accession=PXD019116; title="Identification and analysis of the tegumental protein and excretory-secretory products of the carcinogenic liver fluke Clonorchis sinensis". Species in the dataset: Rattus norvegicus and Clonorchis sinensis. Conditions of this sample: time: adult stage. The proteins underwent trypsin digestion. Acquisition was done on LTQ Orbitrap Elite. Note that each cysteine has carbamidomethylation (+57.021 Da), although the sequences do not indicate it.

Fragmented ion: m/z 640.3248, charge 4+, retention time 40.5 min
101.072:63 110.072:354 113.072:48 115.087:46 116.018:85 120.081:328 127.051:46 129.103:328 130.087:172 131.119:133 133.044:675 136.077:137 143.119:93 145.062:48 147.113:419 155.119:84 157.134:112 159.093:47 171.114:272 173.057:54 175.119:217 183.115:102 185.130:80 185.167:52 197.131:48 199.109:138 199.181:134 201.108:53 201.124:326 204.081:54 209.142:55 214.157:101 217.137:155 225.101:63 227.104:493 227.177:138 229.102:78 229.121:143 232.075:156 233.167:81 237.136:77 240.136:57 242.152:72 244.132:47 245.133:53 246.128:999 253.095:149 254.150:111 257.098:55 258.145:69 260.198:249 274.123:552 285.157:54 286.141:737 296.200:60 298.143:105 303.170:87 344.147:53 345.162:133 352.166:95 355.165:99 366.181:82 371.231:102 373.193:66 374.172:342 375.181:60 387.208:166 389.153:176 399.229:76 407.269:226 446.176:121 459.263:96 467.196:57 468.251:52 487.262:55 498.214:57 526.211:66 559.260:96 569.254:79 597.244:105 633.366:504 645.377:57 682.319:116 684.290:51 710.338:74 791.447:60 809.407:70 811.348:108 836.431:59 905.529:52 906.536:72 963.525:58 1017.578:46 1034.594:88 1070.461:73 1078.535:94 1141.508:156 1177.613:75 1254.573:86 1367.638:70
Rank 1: LGDLCLLACLDHVDKSDPEFLK (0.99)
Modified residues: only the fixed ones
Theoretical neutral mass: 2557.2556 Da
Mass error: +5.6 ppm
Intensity explained: 44%
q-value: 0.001
Neutral mass: 2557.270 Da
Fragment ions: 147.11 y1, 260.20 y2, 407.27 y3, 633.37 y5, 963.53 y8, 1078.54 y9, 1177.61 y10, 171.11 b2, 286.14 b3, 399.23 b4, 559.26 b5, 129.10 y1-H2O, 130.09 y1-NH3, 366.18 y6-NH3²⁺, 682.32 b12-H2O²⁺, 143.12 a2, 258.15 a3, 371.23 a4, 345.16 LAC internal, 352.17 DHV internal, 374.17 PEF internal, 387.21 LCL internal, 389.15 DLC internal, 446.18 GDLC internal, 526.21 CLDH internal, 110.07 immonium H, 120.08 immonium F, 133.04 immonium C(cam)